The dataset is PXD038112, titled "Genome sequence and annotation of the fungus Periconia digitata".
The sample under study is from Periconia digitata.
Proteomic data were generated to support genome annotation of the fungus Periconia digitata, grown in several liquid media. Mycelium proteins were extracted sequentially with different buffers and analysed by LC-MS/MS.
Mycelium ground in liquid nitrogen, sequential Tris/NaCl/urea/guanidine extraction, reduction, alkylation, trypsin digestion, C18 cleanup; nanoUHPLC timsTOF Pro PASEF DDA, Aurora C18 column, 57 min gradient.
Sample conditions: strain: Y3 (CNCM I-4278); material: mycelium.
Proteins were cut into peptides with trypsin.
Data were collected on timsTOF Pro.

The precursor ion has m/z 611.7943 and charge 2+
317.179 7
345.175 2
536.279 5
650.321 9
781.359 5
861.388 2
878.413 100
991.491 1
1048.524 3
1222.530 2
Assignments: 536.279 -> y4, 650.321 -> y5 +N, 781.359 -> y6 +M, 878.413 -> y7 +P, 991.491 -> y8 +I, 1048.524 -> y9 +G, 345.175 -> b4, 861.388 -> y7-NH3, 317.179 -> a4
Best match: SSGIPMNPTYR
Assignment confidence: almost certain
Modified residues: none; Backbone bonds with an ion: 6 of 10; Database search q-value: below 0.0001; Source protein: 21 kDa subunit of NADH dehydrogenase (PDIGIT_LOCUS11461, A0A9W4UKI9); Residues: 34-44; Protein's organism: Periconia digitata